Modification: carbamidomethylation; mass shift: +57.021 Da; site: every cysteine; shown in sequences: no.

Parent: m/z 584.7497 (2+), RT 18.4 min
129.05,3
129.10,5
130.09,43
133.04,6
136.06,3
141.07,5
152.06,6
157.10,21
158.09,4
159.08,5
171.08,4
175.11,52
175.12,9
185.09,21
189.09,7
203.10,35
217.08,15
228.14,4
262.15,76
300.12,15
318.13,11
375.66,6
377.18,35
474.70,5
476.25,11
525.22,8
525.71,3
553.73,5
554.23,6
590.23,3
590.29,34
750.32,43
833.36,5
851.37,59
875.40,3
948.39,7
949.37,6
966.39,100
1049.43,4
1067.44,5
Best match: TTDTCNVDSR 99%
Formula: C43H73N15O21S
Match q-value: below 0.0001
Taxon: Entamoeba histolytica
Fragment ions: 133.04 = immonium C(cam) | 158.09 = y1-NH3 | 175.11 = a2 | 175.12 = y1 | 185.09 = b2-H2O | 189.09 = internal TD-CO | 203.10 = b2 | 217.08 = internal TD | 262.15 = y2 | 300.12 = b3-H2O | 318.13 = b3 | 375.66 = y6++ | 377.18 = y3 | 474.70 = y8-H2O++ | 476.25 = y4 | 525.22 = y9-H2O++ | 525.71 = y9-NH3++ | 590.29 = y5 | 750.32 = y6 | 833.36 = y7-H2O | 851.37 = y7 | 948.39 = y8-H2O | 949.37 = y8-NH3 | 966.39 = y8 | 1049.43 = y9-H2O | 1067.44 = y9

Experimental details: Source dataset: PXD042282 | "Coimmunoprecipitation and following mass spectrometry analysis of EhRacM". The specimen is from Entamoeba histolytica HM-1:IMSS. Sample conditions: strain: HM-1:IMSS; material: trophozoites; genotype: HA-EhRacM overexpression; treatment: DSP crosslinking; medium: BIS medium; extract: anti-HA co-immunoprecipitation eluate. Proteolysis: trypsin. Recorded on Orbitrap Fusion Lumos.